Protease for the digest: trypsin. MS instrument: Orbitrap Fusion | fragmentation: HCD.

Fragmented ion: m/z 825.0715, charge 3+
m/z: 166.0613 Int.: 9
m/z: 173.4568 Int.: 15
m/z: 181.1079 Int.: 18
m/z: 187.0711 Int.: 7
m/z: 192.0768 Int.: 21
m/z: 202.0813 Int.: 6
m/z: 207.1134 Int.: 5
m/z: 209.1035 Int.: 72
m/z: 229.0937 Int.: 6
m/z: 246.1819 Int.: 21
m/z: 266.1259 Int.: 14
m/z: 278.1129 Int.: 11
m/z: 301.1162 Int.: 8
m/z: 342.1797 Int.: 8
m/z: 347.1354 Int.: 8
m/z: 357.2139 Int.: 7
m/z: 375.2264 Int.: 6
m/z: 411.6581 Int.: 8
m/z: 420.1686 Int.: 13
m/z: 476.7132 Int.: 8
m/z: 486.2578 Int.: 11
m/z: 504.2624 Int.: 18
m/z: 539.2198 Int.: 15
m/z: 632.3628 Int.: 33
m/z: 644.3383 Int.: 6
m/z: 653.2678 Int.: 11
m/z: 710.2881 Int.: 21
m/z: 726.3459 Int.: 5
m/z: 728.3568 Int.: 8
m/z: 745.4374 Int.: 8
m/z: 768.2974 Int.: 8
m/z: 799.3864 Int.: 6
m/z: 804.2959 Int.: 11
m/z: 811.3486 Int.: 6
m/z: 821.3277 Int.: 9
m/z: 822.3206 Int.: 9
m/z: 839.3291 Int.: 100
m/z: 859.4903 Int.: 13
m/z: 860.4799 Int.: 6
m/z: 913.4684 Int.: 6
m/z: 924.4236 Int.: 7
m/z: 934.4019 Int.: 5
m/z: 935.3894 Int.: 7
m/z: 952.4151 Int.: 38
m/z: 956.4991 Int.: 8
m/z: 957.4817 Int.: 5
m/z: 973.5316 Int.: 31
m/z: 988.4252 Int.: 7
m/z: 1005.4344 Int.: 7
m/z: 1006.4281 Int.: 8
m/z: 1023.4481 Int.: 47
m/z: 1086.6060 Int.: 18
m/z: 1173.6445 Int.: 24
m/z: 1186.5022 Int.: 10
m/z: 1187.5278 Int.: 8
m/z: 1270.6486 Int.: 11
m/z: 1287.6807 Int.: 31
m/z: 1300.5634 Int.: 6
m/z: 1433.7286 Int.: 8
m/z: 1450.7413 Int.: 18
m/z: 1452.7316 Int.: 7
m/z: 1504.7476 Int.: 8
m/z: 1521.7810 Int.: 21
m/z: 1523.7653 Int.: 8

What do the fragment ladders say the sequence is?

The neutral mass calculated from the precursor m/z 825.0715 and charge 3+ is 2472.193 Da.

Take water plus a proton (19.018) as the start and read the y series from the C-terminus:
y2 246.1819: +227.1641 = a gap, perhaps K + V
y3 375.2264: +129.0445 = E
y4 504.2624: +129.0360 = E
y5 632.3628: +128.1004 = K
y6 745.4374: +113.0746 = L/I
y7 859.4903: +114.0529 = N
y8 973.5316: +114.0413 = N
y9 1086.6060: +113.0744 = L/I
y10 1173.6445: +87.0385 = S
y11 1287.6807: +114.0362 = N
y12 1450.7413: +163.0606 = Y
y13 1521.7810: +71.0397 = A
Delta mass, final y ion to intact peptide (MH+): 951.42 = residues left unassigned

Reading the b ions from the N-terminus, with a proton (1.007) as the start:
b2 209.1035: +208.0962 = a gap, perhaps A + H
b3 266.1259: +57.0224 = G
b? 539.2198: +273.0939 = a gap, perhaps S + W
b? 653.2678: +114.0480 = N
b? 710.2881: +57.0203 = G
b? 839.3291: +129.0410 = E
b? 952.4151: +113.0860 = L/I
b? 1023.4481: +71.0330 = A
b? 1186.5022: +163.0541 = Y
b? 1300.5634: +114.0612 = N

Result: {208.0962}G{273.0939}NGELAYNSLNNLKEE{227.1641}, incomplete where a mass is shown. L stands for leucine or isoleucine, which have the same mass.

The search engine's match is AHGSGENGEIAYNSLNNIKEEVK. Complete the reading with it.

208.0962 Da is AH, whose residues add up to 208.096.
273.0939 Da is SGE, whose residues add up to 273.096.
227.1641 Da is VK, whose residues add up to 227.163.
Whole peptide: calculated 2472.188 Da, measured 2472.193.

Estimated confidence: secure, 99%
Marked peaks:
a(2) 181.1079
internal-GE 187.0711
internal-NS 202.0813
b(2) 209.1035
internal-NN 229.0937
y(2) 246.1819
b(3) 266.1259
internal-YN 278.1129
internal-GEN 301.1162
internal-LNN 342.1797
b(8)-NH3 2+ 347.1354
y(3)-H2O 357.2139
y(3) 375.2264
b(9)-NH3 2+ 411.6581
b(9) 2+ 420.1686
b(10) 2+ 476.7132
y(4)-H2O 486.2578
y(4) 504.2624
b(6) 539.2198
y(5) 632.3628
y(11) 2+ 644.3383
b(7) 653.2678
b(8) 710.2881
y(6) 745.4374
b(9)-H2O 821.3277
b(9) 839.3291
y(7) 859.4903
a(10) 924.4236
b(10)-H2O 934.4019
b(10)-NH3 935.3894
b(10) 952.4151
y(8)-NH3 956.4991
y(8) 973.5316
b(11)-H2O 1005.4344
b(11)-NH3 1006.4281
b(11) 1023.4481
y(9) 1086.6060
y(10) 1173.6445
b(12) 1186.5022
y(11)-NH3 1270.6486
y(11) 1287.6807
b(13) 1300.5634
y(12)-NH3 1433.7286
y(12) 1450.7413
y(13)-NH3 1504.7476
y(13) 1521.7810